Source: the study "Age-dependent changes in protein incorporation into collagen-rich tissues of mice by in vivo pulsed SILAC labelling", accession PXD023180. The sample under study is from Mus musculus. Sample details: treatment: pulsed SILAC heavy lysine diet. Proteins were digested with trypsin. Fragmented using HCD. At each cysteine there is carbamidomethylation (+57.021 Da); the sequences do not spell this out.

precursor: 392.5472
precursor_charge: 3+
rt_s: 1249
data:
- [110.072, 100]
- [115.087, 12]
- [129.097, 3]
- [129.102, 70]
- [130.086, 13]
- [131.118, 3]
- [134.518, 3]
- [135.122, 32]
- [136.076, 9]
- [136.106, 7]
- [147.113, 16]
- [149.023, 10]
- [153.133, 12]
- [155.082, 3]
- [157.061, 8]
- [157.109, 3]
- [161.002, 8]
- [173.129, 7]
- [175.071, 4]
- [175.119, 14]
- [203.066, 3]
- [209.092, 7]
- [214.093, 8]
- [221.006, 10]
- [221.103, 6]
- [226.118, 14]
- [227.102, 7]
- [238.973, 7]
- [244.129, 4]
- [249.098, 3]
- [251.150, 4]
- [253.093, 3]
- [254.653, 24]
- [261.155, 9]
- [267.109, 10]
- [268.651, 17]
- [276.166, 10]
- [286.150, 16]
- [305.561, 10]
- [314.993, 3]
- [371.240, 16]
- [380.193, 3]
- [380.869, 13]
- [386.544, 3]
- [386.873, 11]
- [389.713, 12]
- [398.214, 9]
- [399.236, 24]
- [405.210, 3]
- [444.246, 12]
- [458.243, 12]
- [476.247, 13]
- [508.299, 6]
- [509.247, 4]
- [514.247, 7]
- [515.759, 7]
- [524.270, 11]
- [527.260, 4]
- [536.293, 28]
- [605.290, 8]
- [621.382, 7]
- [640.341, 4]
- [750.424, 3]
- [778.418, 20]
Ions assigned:
110.07 → imm. H
129.10 → y1-H2O
536.29 → b4
399.24 → b3
778.42 → b6
268.65 → b4++
147.11 → y1
286.15 → b2
371.24 → a3
130.09 → y1-NH3
389.71 → b6++
458.24 → b7++
386.87 → parent-NH3+++
267.11 → internal EH
261.16 → y2
398.21 → y3
508.30 → a4
251.15 → internal IH
640.34 → y5
244.13 → y2-NH3
527.26 → y4
509.25 → y4-H2O
386.54 → parent-H2O+++
380.19 → internal EIH
750.42 → a6
249.10 → internal EH-H2O
Proposed sequence: REIHLEHNK
Confidence in the match: firm
Competing matches: none
Modifications: none | Chemical formula: C50H82N18O15 | Theoretical neutral mass: 1174.6207 Da | Mass error: -0.8 ppm | Backbone bonds with an ion: 7 of 8 | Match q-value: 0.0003 | From protein: Asporin (Aspn, Q99MQ4) | Species: Mus musculus | Measured neutral mass: 1174.620 Da | Specificity: one end was not made by the enzyme | Order taken from the database: R1-E2